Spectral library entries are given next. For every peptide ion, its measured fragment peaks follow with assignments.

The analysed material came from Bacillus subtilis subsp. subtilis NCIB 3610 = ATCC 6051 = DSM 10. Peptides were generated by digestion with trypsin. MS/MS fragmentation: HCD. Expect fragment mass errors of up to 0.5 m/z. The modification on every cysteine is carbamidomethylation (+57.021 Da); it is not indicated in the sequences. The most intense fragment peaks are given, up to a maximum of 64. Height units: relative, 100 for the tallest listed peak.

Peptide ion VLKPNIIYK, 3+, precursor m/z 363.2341
211.1, int 2; 212.1, int 25 <y3++>; 213.2, int 4; 225.2, int 5;
226.2, int 5; 227.2, int 2; 228.2, int 3; 242.2, int 12;
243.1, int 2; 249.1, int 5; 255.1, int 4; 268.4, int 3;
272.2, int 4; 277.1, int 3; 280.1, int 3; 292.1, int 4;
293.2, int 3; 295.3, int 3; 297.3, int 4; 310.2, int 24 <y2>;
311.1, int 4; 319.4, int 2; 323.2, int 2; 325.1, int 51;
326.1, int 10; 341.2, int 3 <b3>; 345.2, int 2; 366.0, int 3;
374.5, int 16 <y6++>; 385.2, int 2; 393.2, int 3; 408.2, int 2;
410.2, int 9; 423.2, int 18 <y3>; 424.3, int 3 <y3 M+1>; 425.3, int 3;
429.9, int 9; 436.3, int 4; 438.4, int 53 <y7++>; 453.3, int 4;
464.1, int 4; 465.1, int 3; 472.2, int 18; 473.2, int 2;
488.2, int 4; 495.0, int 5; 535.2, int 2; 536.2, int 8;
538.2, int 3; 552.3, int 4 <b5>; 556.2, int 2; 566.3, int 6;
573.2, int 5; 601.2, int 8; 602.3, int 3; 612.2, int 4;
650.3, int 5 <y5>; 652.2, int 2; 665.3, int 4; 682.3, int 7;
729.4, int 4; 730.4, int 4; 747.3, int 100 <y6>; 748.3, int 40 <y6 M+1>
Match confidence: 99%

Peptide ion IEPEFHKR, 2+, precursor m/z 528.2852
215.2, int 29 <a2>; 216.1, int 3; 221.0, int 2; 227.1, int 8;
228.0, int 2; 236.1, int 2; 241.1, int 2; 243.2, int 16 <b2>;
244.3, int 4; 245.2, int 2; 254.1, int 3; 266.1, int 2;
269.1, int 5; 285.1, int 2; 286.0, int 2; 294.2, int 2 <y4++>;
297.2, int 4; 303.2, int 4 <y2>; 349.8, int 3; 354.3, int 2;
358.8, int 3; 371.2, int 2; 388.1, int 3; 389.2, int 5;
398.4, int 2; 401.2, int 1; 406.4, int 2; 407.3, int 100 <y6++>;
413.0, int 3; 418.2, int 2; 426.3, int 4; 427.2, int 2;
440.2, int 5 <y3>; 441.2, int 3; 449.9, int 2; 450.7, int 2;
462.9, int 15 <y7-H2O++>; 467.2, int 7; 471.8, int 2; 482.1, int 1;
483.1, int 2; 484.2, int 5; 485.3, int 16; 486.3, int 1;
493.2, int 2; 496.2, int 2; 500.1, int 3; 510.2, int 7;
511.3, int 11; 519.0, int 3; 520.0, int 2; 574.2, int 4;
587.3, int 15 <y4>; 588.3, int 4; 639.2, int 3; 716.3, int 9 <y5>;
717.3, int 2 <y5 M+1>; 753.2, int 4 <b6>; 754.2, int 2; 796.2, int 2;
813.4, int 52 <y6>; 814.4, int 16 <y6 M+1>; 884.4, int 2; 942.6, int 2
Match confidence: 99%

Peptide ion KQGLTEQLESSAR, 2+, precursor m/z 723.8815
205.1, int 8; 212.1, int 6; 215.1, int 15; 222.0, int 17;
223.0, int 6; 228.3, int 11; 229.1, int 6; 239.1, int 30 <b2-H2O>;
240.2, int 40 <b2-NH3>; 243.2, int 8; 246.1, int 11 <y2>; 257.2, int 27 <b2>;
258.1, int 10; 259.0, int 7; 275.1, int 6; 299.2, int 12;
314.3, int 8 <b3>; 316.2, int 14 <y3-NH3>; 323.5, int 6; 343.1, int 7;
359.1, int 9; 365.2, int 7; 373.4, int 7; 383.1, int 10;
390.3, int 6; 392.3, int 13; 399.2, int 12 <a4>; 420.2, int 44 <y4>;
427.3, int 12 <b4>; 458.0, int 6; 487.4, int 9; 493.9, int 8;
498.0, int 7; 505.3, int 8; 506.1, int 7; 511.8, int 11;
521.7, int 7; 549.2, int 21 <y5>; 593.1, int 9; 612.2, int 12;
650.8, int 21; 657.2, int 6 <b6>; 660.1, int 13 <y12++>; 662.2, int 16 <y6>;
689.3, int 10; 705.1, int 8; 706.2, int 27; 707.2, int 12;
715.2, int 39 <prec-H2O++>; 773.2, int 6 <y7-NH3>; 790.3, int 17 <y7>; 818.3, int 6;
919.4, int 27 <y8>; 920.5, int 9 <y8 M+1>; 955.5, int 12; 957.1, int 7;
1020.5, int 68 <y9>; 1021.9, int 12; 1133.4, int 9 <y10>; 1134.0, int 11;
1172.6, int 6 <y11-H2O>; 1173.6, int 7; 1190.5, int 100 <y11>; 1191.4, int 60 <y11 M+1>
Match confidence: 99%

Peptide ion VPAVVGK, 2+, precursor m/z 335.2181
204.2, int 22 <y2>; 205.0, int 1; 207.2, int 1; 225.2, int 1;
226.1, int 1; 227.1, int 2; 235.2, int 1; 236.1, int 1;
240.2, int 2; 248.1, int 2; 250.1, int 1; 251.1, int 1;
258.1, int 2; 259.1, int 1; 260.0, int 1; 268.2, int 25 <b3>;
269.1, int 2; 270.2, int 2; 272.2, int 3; 276.1, int 2;
277.1, int 2; 278.1, int 1; 279.1, int 1; 280.1, int 2;
282.1, int 1; 285.2, int 1; 285.8, int 100 <y6++>; 287.1, int 2;
297.1, int 3; 300.1, int 1; 303.2, int 32 <y3>; 304.2, int 2;
305.3, int 2; 317.1, int 5; 318.2, int 1; 325.2, int 5;
327.1, int 2; 339.3, int 8; 367.2, int 10 <b4>; 368.1, int 1 <b4 M+1>;
396.3, int 4; 402.2, int 21 <y4>; 403.2, int 2 <y4 M+1>; 424.2, int 3;
442.1, int 3; 472.6, int 1; 473.2, int 36 <y5>; 474.2, int 8 <y5 M+1>;
512.1, int 1; 513.1, int 2; 557.1, int 2; 570.3, int 34 <y6>;
571.4, int 4 <y6 M+1>
Match confidence: 99%

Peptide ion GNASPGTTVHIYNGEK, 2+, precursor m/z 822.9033
214.1, int 7; 223.2, int 8; 237.3, int 8; 238.1, int 13;
243.1, int 63 <b3>; 243.9, int 6; 246.2, int 6; 251.2, int 8;
256.1, int 16; 265.2, int 10; 267.2, int 11; 284.1, int 8;
285.1, int 42; 295.1, int 17; 312.1, int 19 <b4-H2O>; 313.1, int 27 <b4-NH3>;
321.1, int 6; 330.2, int 20 <b4>; 333.1, int 17 <y3>; 338.2, int 7;
339.2, int 12; 357.3, int 11; 359.3, int 7; 394.2, int 14;
396.2, int 6; 428.2, int 7; 430.3, int 19; 438.2, int 12;
447.2, int 26 <y4>; 456.2, int 7 <a6>; 465.1, int 38; 550.2, int 10;
560.2, int 8; 565.2, int 8; 572.3, int 8 <y10-H2O++>; 575.2, int 7;
578.2, int 14; 581.4, int 8 <y10++>; 593.2, int 35 <y5-NH3>; 594.2, int 7 <y5-NH3 M+1>;
610.1, int 68 <y5 or y11++>; 611.2, int 8; 649.5, int 25; 658.5, int 100 <y12++>;
678.4, int 7; 688.2, int 6; 701.9, int 19 <y13++>; 706.3, int 30 <y6-NH3>;
714.2, int 7; 723.2, int 33 <y6>; 724.3, int 7 <y6 M+1>; 805.3, int 10;
814.0, int 6 <prec-H2O++>; 843.3, int 8 <y7-NH3>; 860.3, int 53 <y7>; 861.3, int 16 <y7 M+1>;
869.4, int 8; 959.5, int 16 <y8>; 983.4, int 6; 1060.5, int 18 <y9>;
1061.4, int 7 <y9 M+1>; 1161.5, int 8 <y10>; 1169.5, int 10; 1170.7, int 7
Match confidence: 99%